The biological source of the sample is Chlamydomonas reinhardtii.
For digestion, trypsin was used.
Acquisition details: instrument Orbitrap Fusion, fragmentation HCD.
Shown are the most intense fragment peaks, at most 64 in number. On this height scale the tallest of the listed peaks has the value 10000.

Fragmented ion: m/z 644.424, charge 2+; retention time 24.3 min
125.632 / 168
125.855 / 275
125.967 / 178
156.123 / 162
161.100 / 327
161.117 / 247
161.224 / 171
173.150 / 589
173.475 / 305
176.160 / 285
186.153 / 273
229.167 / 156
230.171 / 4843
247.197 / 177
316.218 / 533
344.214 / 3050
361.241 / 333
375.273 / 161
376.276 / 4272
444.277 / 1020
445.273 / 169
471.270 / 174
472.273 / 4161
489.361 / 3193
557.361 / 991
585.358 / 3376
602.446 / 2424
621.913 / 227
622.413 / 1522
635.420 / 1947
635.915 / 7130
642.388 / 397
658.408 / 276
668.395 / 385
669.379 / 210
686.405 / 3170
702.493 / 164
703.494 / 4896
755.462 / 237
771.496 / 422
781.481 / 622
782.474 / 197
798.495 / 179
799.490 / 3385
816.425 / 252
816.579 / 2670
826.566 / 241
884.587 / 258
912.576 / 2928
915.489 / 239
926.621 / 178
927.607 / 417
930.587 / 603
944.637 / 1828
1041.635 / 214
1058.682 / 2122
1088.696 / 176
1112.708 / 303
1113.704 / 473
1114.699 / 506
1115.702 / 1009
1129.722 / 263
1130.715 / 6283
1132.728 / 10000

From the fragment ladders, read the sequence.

A precursor at m/z 644.424 with charge 2+ means a neutral mass of 1286.833 Da.

y series (read from the C-terminus; start 19.018, water plus a proton):
y1 376.276: +357.258 = K(+229.16)
y2 489.361: +113.085 = L/I
y3 602.446: +113.085 = L/I
y4 703.494: +101.048 = T
y5 816.579: +113.085 = L/I
y6 944.637: +128.058 = Q
From: last y ion; to: whole peptide (MH+); difference: 343.20 = N with the terminal +229.16

Stepping through the b ions from the N-terminus, beginning from a proton (1.007):
b1 344.214: +343.207 = N with the terminal +229.16
b2 472.273: +128.059 = Q
b3 585.358: +113.085 = L/I
b4 686.405: +101.047 = T
b5 799.490: +113.085 = L/I
b6 912.576: +113.086 = L/I
From the final b ion to the full peptide (MH+, water subtracted): 357.25 = K(+229.16)

The match is the peptide (tmt)-NQLTLLK(tmt). Its calculated mass is 1286.833 Da. Telling L from I takes more than these masses.

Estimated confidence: 99%
Marked peaks:
376.276,y1
489.361,y2
602.446,y3
703.494,y4
816.579,y5
944.637,y6
344.214,b1
472.273,b2
585.358,b3
686.405,b4
799.490,b5
912.576,b6
926.621,y6-H2O
927.607,y6-NH3
668.395,b4-H2O
669.379,b4-NH3
781.481,b5-H2O
316.218,a1
444.277,a2
557.361,a3
658.408,a4
771.496,a5
635.420,prec-H2O²⁺
635.915,prec-NH3²⁺
230.171,whole tag